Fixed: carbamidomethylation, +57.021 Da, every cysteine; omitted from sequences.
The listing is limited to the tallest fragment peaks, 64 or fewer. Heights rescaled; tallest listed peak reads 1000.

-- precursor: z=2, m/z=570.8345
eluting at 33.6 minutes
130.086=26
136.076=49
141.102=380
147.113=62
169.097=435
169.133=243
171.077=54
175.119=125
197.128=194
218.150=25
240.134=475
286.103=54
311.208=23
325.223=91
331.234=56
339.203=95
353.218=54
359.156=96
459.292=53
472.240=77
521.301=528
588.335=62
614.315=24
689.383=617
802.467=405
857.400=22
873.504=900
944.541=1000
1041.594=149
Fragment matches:
y1 +K 147.11
y2 +A 218.15
y3 +L 331.23
y4 +Q 459.29
y5 +E 588.34
y6 +T 689.38
y7 +I 802.47
y8 +A 873.50
y9 +A 944.54
y10 +P 1041.59
y10^2 521.30
b2 +VP 197.13
b4 +AA 339.20
y1-NH3 130.09
a2 169.13
a4 311.21
PA-CO internal 141.10
PA internal 169.10
PAA internal 240.13
PAAI internal 353.22
TEQ internal 359.16
ITEQ internal 472.24
Matches: {"VPAAITEQLAK": "99%"}
Elemental formula: C51H89N13O16
Precursor mass error: -0.5 ppm
Share of listed intensity explained: 93%
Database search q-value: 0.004
Cleavage: one end was not made by the enzyme
Order taken from the database: none

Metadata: Proteolysis was carried out with trypsin. Spectra were acquired on Q Exactive HF.